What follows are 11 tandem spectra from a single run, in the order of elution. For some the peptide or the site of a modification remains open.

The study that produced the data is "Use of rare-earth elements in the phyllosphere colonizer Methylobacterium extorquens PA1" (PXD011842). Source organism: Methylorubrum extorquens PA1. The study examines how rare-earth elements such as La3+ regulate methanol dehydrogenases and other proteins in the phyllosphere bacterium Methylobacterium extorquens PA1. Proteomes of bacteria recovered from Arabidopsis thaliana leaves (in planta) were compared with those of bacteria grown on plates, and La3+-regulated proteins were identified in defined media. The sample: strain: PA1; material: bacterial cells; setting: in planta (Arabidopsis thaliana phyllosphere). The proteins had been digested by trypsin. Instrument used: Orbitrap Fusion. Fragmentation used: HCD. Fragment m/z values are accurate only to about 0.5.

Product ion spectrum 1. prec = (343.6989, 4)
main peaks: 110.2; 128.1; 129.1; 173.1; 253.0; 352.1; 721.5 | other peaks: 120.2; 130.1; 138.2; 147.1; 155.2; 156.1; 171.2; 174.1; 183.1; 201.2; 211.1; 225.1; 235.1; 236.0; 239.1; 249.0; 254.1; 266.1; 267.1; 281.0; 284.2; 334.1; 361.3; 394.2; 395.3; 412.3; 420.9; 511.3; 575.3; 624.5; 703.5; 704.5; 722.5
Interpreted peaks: immonium H = 110.2, y1-H2O = 129.1, y1 = 147.1, a2 = 173.1, b2-H2O = 183.1, b2 = 201.2, y2-H2O = 266.1, y2 = 284.2, y6²⁺ = 361.3, y3-H2O = 394.2, y3-NH3 = 395.3, y3 = 412.3, y4 = 511.3, y5 = 624.5, y6 = 721.5, y6 isotope = 722.5
Proposed peptide: VTVVDHPLVQHK, very strong

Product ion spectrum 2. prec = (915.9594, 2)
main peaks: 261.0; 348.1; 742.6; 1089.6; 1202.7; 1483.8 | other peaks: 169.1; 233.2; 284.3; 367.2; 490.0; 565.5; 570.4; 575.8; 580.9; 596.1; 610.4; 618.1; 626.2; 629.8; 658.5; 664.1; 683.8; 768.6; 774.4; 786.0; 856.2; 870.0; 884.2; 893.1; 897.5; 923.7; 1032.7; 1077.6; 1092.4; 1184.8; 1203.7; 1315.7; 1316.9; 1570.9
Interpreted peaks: a2 = 233.2, b2 = 261.0, b3 = 348.1, y11²⁺ = 658.5, b7 or y13²⁺ = 742.6, y6 = 774.4, y14²⁺ = 786.0, y8 = 1032.7, y9 = 1089.6, y10 = 1202.7, y10 isotope = 1203.7, y11 = 1315.7, y11 isotope = 1316.9, y13 = 1483.8, y14 = 1570.9
Proposed peptide: M[Oxidation]LSPAILGEEHYEVAR, strong

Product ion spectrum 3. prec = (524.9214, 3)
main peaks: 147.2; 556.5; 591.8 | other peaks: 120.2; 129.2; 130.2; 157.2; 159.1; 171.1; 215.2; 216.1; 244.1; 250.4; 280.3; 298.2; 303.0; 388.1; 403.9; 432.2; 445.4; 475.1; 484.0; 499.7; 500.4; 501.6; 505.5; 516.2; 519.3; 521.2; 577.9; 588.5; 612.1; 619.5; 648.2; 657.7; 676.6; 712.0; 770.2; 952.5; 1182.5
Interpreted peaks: y2-H2O = 129.2, y2 = 147.2, b4 = 475.1, b8²⁺ = 499.7, precursor-H2O³⁺ = 519.3, b9²⁺ = 556.5, b10²⁺ = 591.8, b5 = 612.1, b11-H2O²⁺ = 648.2, b11²⁺ = 657.7, b10 = 1182.5
Proposed peptide: TEMIHRDDLAMIGA, very strong

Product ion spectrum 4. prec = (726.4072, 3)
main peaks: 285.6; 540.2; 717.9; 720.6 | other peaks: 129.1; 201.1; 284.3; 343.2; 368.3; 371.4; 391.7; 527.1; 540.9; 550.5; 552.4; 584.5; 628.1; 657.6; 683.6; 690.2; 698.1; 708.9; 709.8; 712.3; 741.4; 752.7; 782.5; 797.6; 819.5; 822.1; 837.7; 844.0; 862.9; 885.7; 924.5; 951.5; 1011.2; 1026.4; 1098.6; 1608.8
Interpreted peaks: y5²⁺ = 285.6, y6²⁺ = 343.2, b3-NH3 = 368.3, y7²⁺ = 391.7, y10²⁺ = 540.2, y5-H2O = 552.4, precursor-H2O³⁺ = 720.6, y7 = 782.5, b7 = 797.6, y16-H2O²⁺ = 837.7, y19²⁺ = 1011.2, b10 = 1098.6
Proposed peptide: RVETVLVADDIALPDAARPR, strong

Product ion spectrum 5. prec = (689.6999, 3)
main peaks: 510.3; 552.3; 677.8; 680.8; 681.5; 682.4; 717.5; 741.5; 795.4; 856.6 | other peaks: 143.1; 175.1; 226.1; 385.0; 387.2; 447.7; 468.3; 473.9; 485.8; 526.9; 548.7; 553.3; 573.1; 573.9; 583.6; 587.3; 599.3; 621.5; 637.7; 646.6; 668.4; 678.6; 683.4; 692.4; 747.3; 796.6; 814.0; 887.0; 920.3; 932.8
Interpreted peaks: y1 = 175.1, b8²⁺ = 447.7, b5-NH3 = 552.3, y5 or y11²⁺ = 587.3, b7 = 795.4, b7 isotope = 796.6
Proposed peptide: ERPDAILVNEGANTLDLAR, strong

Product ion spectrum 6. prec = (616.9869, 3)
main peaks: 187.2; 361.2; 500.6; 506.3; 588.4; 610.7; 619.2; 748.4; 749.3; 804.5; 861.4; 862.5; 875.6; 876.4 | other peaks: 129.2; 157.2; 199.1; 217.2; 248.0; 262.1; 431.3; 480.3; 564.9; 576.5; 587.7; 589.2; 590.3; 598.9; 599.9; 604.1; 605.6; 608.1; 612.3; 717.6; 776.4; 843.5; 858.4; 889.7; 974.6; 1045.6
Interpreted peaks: y1-H2O = 157.2, y3 = 361.2, b7²⁺ = 431.3, b4 = 506.3, y5 = 588.4, y5 isotope = 589.2, b5 = 619.2, y6 = 717.6, b6 = 748.4, b6 isotope = 749.3, y7 = 804.5, b7-H2O = 843.5, b7 = 861.4, b7 isotope = 862.5, y8 = 875.6, y8 isotope = 876.4, b8 = 974.6, b9 = 1045.6
Proposed peptide: [Gln->pyro-Glu]-QQHEIELIASENIVSR, very strong

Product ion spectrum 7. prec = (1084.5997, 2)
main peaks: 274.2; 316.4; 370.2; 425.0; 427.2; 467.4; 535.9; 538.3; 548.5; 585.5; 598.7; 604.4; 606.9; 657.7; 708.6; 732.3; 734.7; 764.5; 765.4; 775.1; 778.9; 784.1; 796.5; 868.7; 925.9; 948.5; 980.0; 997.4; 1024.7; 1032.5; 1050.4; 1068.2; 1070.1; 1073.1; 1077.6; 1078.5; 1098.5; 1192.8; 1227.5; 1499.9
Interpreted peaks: y2 = 274.2, b7-H2O = 538.3, y8 = 796.5, y10 = 1024.7, y15 = 1499.9
Proposed peptide: AAALAGTLGTSTEVEPALAGLVR, weak

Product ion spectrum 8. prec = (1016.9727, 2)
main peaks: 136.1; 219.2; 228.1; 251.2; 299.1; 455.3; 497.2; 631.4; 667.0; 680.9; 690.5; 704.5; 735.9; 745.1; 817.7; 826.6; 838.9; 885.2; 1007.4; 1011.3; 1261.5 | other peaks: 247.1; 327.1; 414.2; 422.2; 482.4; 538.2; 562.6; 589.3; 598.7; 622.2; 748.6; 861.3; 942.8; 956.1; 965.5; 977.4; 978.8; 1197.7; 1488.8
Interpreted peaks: y2 = 219.2, b3-H2O = 422.2, b10²⁺ = 631.4, b11²⁺ = 680.9, b12²⁺ = 745.1, b13²⁺ = 826.6, b10 = 1261.5, b12 = 1488.8
Proposed peptide: YEM[Oxidation]TPHPIEFVQYYSL, strong

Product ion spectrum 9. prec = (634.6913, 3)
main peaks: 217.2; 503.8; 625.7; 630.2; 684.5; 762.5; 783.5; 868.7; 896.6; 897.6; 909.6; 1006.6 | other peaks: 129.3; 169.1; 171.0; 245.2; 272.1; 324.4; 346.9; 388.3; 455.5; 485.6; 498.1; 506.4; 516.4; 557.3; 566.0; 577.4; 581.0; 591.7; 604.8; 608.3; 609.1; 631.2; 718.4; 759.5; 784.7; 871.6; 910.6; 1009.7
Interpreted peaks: y8²⁺ = 455.5, y9²⁺ = 503.8, y5 = 577.4, b6 = 684.5, y7 = 762.5, b7 = 783.5, b8 = 896.6, b8 isotope = 897.6, y8 = 909.6, y8 isotope = 910.6, y9 = 1006.6
Proposed peptide: DVLRAEVIPFGQGVVFR, strong

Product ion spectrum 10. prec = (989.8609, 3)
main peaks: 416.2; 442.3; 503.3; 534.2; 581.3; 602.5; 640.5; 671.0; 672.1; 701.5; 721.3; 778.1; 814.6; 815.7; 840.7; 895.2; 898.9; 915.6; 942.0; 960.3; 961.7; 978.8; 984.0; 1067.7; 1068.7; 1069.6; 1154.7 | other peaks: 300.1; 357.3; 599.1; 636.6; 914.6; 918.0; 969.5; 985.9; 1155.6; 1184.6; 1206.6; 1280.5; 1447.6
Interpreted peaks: y4 = 416.2, a6 = 442.3, y5 = 503.3, b8-NH3 = 581.3, y6 = 602.5, b15²⁺ = 636.6, b16²⁺ = 672.1, y7 = 701.5, b17²⁺ = 721.3, b18²⁺ = 778.1, y8 = 814.6, b11 = 915.6, b22-H2O²⁺ = 942.0, precursor-H2O³⁺ = 984.0, y11 = 1067.7, y11 isotope = 1068.7, y12 = 1154.7, y12 isotope = 1155.6
Proposed peptide: GGGALNGAFAVNNAGAVIGTTSPGVIVVSGPSR, strong

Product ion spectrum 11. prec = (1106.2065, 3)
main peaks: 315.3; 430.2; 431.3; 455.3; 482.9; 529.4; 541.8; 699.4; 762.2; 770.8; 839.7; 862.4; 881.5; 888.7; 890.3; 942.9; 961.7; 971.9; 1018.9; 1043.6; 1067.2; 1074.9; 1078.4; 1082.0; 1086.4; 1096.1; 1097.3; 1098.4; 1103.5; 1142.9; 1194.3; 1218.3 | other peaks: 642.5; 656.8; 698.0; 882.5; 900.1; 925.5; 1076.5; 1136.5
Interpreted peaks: y3 = 315.3, y4 = 430.2, y5 = 529.4, y6 = 642.5, y7 = 699.4, b15²⁺ or y8 = 770.8, b18-H2O²⁺ = 971.9, y11 = 1142.9
Proposed peptide: ILANSSATYGFNAQTEEYVDMLQAGIVDPAK, strong